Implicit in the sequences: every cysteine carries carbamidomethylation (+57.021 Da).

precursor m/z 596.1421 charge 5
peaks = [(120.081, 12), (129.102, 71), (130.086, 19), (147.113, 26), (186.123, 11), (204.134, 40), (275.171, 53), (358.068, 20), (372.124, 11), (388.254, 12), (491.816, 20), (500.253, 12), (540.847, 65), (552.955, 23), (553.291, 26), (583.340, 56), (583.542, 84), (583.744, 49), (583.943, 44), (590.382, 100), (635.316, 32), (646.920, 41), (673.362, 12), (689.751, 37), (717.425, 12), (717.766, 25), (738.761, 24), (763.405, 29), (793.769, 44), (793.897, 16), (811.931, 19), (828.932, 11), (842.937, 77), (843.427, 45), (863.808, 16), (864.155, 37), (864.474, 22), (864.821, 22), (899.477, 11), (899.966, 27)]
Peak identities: 147.113 [y1 +K] | 204.134 [y2 +G] | 275.171 [y3 +A] | 388.254 [y4 +I] | 540.847 [y10++] | 590.382 [y11++ +V] | 646.920 [y12++ +I] | 689.751 [y19+++] | 738.761 [y20+++ +M[Oxidation]] | 635.316 [b5] | 763.405 [b6 +K] | 500.253 [b12+++] | 842.937 [b14++ +SV] | 899.477 [b15++ +I] | 793.769 [b20+++] | 863.808 [b22+++ +PL] | 129.102 [y1-H2O] | 130.086 [y1-NH3] | 186.123 [y2-H2O] | 583.340 [parent-CH4SO^5] | 120.081 [imm(F)] | 583.542 [parent-CH4SO^5 M+1] | 583.744 [parent-CH4SO^5 M+2] | 583.943 [parent-CH4SO^5 M+3]
Peptide candidates:
#1 DRYISKM[Oxidation]FLRGDSVIVVLRNPLIAGK, probability 90%
Monoisotopic mass: 2975.6743 Da | Precursor mass error: -0.1 ppm | Backbone bonds with an ion: 12 of 25 | Source protein: Small nuclear ribonucleoprotein Sm D2 (SNRPD2, P62316) | Protein positions: 93-118 | Species: Homo sapiens | Neutral mass: 2975.674 Da | Order taken from the database: D1-S5, F8-D12, S13-V14, V17-N20, P21-L22

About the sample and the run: Material from Homo sapiens was analysed. Enzyme used for proteolysis: trypsin. Fragmentation used: HCD.